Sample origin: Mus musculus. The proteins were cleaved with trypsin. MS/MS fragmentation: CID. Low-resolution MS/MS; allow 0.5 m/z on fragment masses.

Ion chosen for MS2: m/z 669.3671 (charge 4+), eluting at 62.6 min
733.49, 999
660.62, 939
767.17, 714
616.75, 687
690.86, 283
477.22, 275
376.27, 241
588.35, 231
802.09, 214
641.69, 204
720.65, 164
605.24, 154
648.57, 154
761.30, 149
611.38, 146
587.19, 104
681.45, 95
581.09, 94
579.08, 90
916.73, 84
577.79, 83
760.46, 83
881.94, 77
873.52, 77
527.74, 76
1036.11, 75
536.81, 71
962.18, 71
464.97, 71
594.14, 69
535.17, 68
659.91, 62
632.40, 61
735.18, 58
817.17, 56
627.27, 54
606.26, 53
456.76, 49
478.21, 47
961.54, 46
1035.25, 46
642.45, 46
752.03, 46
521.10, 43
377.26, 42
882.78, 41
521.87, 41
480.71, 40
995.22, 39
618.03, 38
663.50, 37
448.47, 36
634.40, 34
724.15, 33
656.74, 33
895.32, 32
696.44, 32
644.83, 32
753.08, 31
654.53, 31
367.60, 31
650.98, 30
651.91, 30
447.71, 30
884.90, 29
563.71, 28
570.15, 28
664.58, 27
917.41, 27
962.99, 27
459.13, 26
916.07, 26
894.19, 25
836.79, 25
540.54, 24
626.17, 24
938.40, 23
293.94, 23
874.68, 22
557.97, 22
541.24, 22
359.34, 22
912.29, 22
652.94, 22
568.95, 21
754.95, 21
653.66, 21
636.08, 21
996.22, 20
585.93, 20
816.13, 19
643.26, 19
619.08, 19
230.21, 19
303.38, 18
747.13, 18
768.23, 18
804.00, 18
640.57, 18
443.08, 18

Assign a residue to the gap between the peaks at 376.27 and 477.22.
A gap of 100.95 fits threonine (T), residue mass 101.05.

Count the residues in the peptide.
Length: 15 residues.

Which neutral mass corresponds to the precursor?
2673.439 Da, obtained as 4 × (m/z − 1.00728).

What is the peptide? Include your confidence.
(tmt)-K(tmt)HPYLTQLYC(cam)C(cam)FQTK(tmt), 99%

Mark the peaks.
376.27 is y1 | 377.26 is y1 M+1 | 477.22 is y2 | 478.21 is y2 M+1 | 587.19 is b1 or y3-18 | 588.35 is y3-17 or b10(3+) | 605.24 is y3 | 606.26 is y3 M+1 | 641.69 is b11(3+) | 690.86 is b12(3+) or y14-18(3+) | 720.65 is b8(2+) | 733.49 is b13(3+) | 767.17 is b14(3+) | 802.09 is b9(2+) | 912.29 is y5

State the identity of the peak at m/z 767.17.
Peak at m/z 767.17, assigned b14(3+): the first 14 residues (KHPYLTQLYCCFQT), charge 3+.

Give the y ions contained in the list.
y1, y2, y3 and y5.

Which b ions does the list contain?
b8, b9, b11, b13 and b14.